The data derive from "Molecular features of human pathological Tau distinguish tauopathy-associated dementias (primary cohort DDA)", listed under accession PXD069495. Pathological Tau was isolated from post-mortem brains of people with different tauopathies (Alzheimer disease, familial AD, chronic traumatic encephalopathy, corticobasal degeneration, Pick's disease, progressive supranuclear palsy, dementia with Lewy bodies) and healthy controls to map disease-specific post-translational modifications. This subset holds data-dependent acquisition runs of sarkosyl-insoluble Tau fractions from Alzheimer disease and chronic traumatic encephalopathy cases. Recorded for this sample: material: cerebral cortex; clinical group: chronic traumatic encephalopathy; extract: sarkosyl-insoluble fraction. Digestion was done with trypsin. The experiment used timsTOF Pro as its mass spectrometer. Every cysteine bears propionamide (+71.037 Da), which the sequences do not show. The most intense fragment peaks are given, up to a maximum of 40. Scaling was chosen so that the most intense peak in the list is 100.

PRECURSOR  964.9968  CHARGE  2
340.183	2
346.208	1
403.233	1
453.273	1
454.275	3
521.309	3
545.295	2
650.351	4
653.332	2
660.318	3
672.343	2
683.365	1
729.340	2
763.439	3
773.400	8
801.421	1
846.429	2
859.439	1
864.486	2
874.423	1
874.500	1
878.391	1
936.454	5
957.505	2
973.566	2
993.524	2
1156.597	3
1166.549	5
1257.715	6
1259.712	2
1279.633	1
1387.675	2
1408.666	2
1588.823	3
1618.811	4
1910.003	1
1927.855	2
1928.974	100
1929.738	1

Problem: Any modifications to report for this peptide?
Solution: Yes, list cyclisation to pyroglutamate on the N-terminus.

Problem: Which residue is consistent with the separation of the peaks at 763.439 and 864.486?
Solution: The gap comes to 101.047. The residue that fits is threonine (T), residue mass 101.048.

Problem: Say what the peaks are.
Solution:
403.23  y3
773.40  y6
936.45  y7
1166.55  y9
1279.63  y10
1408.67  y11
1618.81  y13
521.31  b5
650.35  b6
763.44  b7
864.49  b8
993.52  b9
1156.60  b10
1928.97  parent
453.27  internal PLEI
683.37  internal PLEITE

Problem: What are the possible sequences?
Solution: {"[Gln->pyro-Glu]-QKAPLEITEYPCVEVR": "99%"}

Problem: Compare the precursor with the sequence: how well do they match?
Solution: Compared with the calculated m/z (964.9930), the error amounts to +4.0 ppm.

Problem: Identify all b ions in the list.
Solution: b5, b6, b7, b8, b9 and b10.